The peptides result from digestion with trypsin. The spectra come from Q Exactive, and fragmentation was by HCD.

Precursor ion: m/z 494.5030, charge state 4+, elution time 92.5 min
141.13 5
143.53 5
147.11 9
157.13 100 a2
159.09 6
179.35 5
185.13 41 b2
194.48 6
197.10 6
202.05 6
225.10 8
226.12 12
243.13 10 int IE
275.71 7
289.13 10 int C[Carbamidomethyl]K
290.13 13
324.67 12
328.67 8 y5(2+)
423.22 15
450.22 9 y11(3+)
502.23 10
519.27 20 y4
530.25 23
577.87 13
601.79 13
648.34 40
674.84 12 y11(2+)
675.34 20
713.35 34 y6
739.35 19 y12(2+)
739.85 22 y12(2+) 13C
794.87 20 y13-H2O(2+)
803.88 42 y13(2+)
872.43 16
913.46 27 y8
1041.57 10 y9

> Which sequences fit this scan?
1) ALAIEEFC[Carbamidomethyl]KSLGHAC[Carbamidomethyl]IR | confident

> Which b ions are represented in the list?
b2.